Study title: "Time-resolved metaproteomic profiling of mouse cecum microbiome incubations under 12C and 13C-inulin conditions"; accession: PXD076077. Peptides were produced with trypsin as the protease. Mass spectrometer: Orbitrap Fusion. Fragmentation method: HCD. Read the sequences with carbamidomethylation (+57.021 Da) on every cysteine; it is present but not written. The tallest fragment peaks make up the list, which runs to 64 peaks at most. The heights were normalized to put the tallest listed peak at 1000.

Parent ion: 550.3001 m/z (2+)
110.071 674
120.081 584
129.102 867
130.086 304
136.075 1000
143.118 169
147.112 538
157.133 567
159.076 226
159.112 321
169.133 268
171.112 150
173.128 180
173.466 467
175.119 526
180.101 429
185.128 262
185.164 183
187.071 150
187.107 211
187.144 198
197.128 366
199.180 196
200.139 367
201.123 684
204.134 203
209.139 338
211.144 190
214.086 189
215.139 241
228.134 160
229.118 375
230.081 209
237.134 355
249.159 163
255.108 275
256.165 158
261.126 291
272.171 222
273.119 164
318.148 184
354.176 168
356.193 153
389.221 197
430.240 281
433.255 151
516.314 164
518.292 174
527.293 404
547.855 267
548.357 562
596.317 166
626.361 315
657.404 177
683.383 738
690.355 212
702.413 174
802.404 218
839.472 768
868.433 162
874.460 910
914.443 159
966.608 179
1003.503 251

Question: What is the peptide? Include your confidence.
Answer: IM[Oxidation]GVGPVPASR, 0.98

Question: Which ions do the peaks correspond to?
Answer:
y1+: 175.119
y4+: 430.240
y6+: 626.361
y7+: 683.383
y9+: 839.472
b2+: 261.126
b3+: 318.148
b2-CH4SO+: 197.128

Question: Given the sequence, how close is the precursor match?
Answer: Calculated m/z: 550.3001; error: +0.1 ppm.

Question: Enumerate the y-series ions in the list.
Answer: y1, y4, y6, y7 and y9.